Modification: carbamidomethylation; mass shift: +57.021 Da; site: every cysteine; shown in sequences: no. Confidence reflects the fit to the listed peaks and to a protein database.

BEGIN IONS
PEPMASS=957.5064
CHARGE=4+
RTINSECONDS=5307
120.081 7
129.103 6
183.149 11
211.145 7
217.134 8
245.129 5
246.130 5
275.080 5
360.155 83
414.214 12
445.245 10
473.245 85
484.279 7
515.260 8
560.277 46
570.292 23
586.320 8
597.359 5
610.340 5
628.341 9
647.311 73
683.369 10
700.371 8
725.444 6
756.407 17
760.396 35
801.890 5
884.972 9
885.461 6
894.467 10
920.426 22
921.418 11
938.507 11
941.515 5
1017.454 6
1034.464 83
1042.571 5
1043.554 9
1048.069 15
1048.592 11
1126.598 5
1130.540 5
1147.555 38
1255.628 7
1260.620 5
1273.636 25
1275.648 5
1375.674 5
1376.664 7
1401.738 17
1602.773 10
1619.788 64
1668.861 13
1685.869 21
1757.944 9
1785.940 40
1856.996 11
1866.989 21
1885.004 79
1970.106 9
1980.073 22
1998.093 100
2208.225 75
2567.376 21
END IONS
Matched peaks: 473.25 y4+, 560.28 y5+, 647.31 y6+, 760.40 y7+, 920.43 y8+, 1034.46 y9+, 1147.56 y10+, 1375.67 y12+, 1619.79 y14+, 414.21 b3+, 515.26 b4+, 628.34 b5+, 756.41 b6+, 1043.55 b9+, 1273.64 b11+, 1401.74 b12+, 1785.94 b16+, 1885.00 b17+, 1998.09 b18+, 1048.07 b19++, 2208.23 b20+, 2567.38 b23+, 1017.45 y9-NH3+, 1130.54 y10-NH3+, 1602.77 y14-NH3+, 801.89 y14-NH3++, 610.34 b5-H2O+, 938.51 b8-H2O+, 1126.60 b10-H2O+, 1255.63 b11-H2O+, 1668.86 b15-H2O+, 1866.99 b17-H2O+, 1980.07 b18-H2O+, 1757.94 a16+, 1970.11 a18+, 183.15 int. LP-CO, 211.15 int. LP, 217.13 int. PF-CO, 245.13 int. PF, 275.08 int. NC, 360.16 int. PFD, 484.28 int. PSTVV, 570.29 int. PLPFD, 586.32 int. PFDLL, 597.36 int. PSTVVL, 700.37 int. PFDLLN, 120.08 Imm-F
Top candidate: YLHTLQSLSTEKPSTVVLPLPFDLLNCLSSPSNR
Probability: 99%
Modifications: only the fixed ones | Theoretical neutral mass: 3825.9975 Da | Backbone bonds with an ion: 21 of 33 | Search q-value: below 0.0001 | Protein: Podocin (NPHS2, Q9NP85) | Taxon: Homo sapiens | Order not shown by the fragments: Y1-H3, S7-S9, T10-E11, P13-V16, P21-F22, P31-R34

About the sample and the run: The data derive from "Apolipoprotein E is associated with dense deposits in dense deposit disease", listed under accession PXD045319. Sampled organism(s): Homo sapiens. Conditions of this sample: material: laser-microdissected glomeruli (FFPE kidney biopsy). The proteins underwent trypsin digestion.